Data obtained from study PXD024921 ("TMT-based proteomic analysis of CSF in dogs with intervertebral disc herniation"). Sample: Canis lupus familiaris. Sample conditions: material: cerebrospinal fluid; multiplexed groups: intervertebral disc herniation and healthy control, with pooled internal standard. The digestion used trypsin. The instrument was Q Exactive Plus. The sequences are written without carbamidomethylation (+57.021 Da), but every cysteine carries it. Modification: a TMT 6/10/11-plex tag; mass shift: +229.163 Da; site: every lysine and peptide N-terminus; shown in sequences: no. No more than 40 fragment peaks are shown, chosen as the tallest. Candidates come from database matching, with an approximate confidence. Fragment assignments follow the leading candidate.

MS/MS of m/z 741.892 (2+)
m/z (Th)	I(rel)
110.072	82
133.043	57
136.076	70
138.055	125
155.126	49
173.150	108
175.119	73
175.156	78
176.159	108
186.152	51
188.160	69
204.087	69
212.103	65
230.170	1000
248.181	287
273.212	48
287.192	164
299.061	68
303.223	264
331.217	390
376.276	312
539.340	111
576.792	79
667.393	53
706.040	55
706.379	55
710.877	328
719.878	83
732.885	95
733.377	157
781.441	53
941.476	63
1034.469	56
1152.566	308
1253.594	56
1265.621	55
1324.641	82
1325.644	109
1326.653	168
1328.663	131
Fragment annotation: y1+ +K (376.28); y2+ +Y (539.34); y3+ +Q (667.39); y4+ +N (781.44); y5+ +C (941.48); y7+ +PN (1152.57); y7++ (576.79); b1+ +T (331.22); a1+ (303.22); precursor-H2O++ (732.89); precursor-NH3++ (733.38); immonium C(cam) (133.04); immonium Y (136.08); intact tag (230.17)
Peptide call: TPNCNQYK
Assignment confidence: 0.99
PTMs: only the fixed ones
Chemical formula: C58[13C]8H105N15[15N]2O19S
Monoisotopic mass: 1481.7702 Da
Bond coverage: 6 of 7
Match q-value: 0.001
Taxon: Canis lupus